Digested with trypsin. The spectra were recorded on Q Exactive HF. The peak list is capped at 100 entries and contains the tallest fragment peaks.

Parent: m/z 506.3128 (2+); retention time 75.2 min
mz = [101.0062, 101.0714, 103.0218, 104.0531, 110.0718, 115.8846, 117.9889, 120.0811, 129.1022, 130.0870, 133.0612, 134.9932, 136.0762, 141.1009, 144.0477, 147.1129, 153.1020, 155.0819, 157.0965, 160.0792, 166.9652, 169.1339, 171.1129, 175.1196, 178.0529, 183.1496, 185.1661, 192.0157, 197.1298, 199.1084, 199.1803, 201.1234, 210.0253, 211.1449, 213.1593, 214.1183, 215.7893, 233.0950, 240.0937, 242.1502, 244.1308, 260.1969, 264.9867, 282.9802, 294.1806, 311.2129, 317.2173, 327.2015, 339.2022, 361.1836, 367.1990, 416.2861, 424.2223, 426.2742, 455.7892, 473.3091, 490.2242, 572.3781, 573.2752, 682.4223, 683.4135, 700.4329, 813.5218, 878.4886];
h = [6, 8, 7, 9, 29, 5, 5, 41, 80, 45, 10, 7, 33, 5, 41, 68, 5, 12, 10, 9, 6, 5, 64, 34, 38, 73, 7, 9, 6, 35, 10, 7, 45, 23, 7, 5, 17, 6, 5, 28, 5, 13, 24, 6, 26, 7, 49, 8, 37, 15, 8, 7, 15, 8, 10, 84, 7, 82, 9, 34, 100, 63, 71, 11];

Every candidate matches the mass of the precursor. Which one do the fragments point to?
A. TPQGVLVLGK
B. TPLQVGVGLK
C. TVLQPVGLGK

Option: B; peptide: TPLQVGVGLK.

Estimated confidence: 0.99
Peak annotations:
101.0714: Q immonium
129.1022: y1-H2O
130.0870: y1-NH3
147.1129: y1
157.0965: int. VG
171.1129: a2
183.1496: int. PL-CO
199.1084: b2
211.1449: int. PL
214.1183: int. GVG
242.1502: int. LQ
260.1969: y2
294.1806: b3-H2O
317.2173: y3
327.2015: int. GVGL
339.2022: int. PLQ
416.2861: y4
455.7892: y9 2+
473.3091: y5
572.3781: y6
683.4135: y7-NH3
700.4329: y7
813.5218: y8